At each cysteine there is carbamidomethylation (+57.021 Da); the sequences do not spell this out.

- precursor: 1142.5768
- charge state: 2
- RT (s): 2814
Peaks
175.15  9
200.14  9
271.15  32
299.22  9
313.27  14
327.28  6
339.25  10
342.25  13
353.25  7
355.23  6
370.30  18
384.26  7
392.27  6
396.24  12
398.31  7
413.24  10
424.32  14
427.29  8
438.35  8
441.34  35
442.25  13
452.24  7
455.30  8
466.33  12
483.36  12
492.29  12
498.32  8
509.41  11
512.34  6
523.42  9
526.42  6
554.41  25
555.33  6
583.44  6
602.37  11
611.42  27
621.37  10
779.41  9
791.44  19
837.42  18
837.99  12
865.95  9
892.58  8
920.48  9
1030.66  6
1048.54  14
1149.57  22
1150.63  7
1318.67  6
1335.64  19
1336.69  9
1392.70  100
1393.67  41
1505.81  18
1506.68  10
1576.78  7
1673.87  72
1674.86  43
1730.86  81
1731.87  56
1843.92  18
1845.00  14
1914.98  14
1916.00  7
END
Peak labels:
mz,ion
175.15,y1 +R
492.29,y4 +AMD
621.37,y5 +E
791.44,y7 +GL
920.48,y8 +E
1048.54,y9 +Q
1149.57,y10 +T
1335.64,y11 +W
1392.70,y12 +G
1505.81,y13 +I
1576.78,y14 +A
1673.87,y15 +P
837.42,y15^2
1730.86,y16 +G
865.95,y16^2
1843.92,y17 +L
1914.98,y18 +A
271.15,b3 +AAQ
370.30,b4 +V
441.34,b5 +A
554.41,b6 +L
611.42,b7 +G
779.41,b9 +PA
892.58,b10 +I
1030.66,y9-H2O
1318.67,y11-NH3
353.25,b4-NH3
424.32,b5-NH3
342.25,a4
413.24,a5
526.42,a6
583.44,a7
442.25,b5+i
555.33,b6+i
1150.63,y10+i
1336.69,y11+i
1393.67,y12+i
1506.68,y13+i
1674.86,y15+i
1731.87,y16+i
1845.00,y17+i
1916.00,y18+i
Possible peptides:
1. AAQVALGPAIGWTQEGLEAMDR | almost certain
PTMs: none | Formula: C99H158N28O32S | Monoisotopic mass: 2283.1318 Da | Mass error: +3.2 ppm | Intensity explained: 82% | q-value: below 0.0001 | Protein match: Aldo/keto reductase (Nmar_0514, A9A1Z7) | Residues: 157-178 | Observed mass: 2283.139 Da

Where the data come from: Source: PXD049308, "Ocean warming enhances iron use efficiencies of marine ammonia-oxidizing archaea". The sample under study is from Nitrosopumilus maritimus SCM1. Experimental condition: strain: SCM1; material: whole cells; medium: trace metal clean medium with 1 mM ammonia. Cleaved with trypsin. Which instrument? Orbitrap Fusion. The fragment scans are low resolution (about ±0.5 m/z).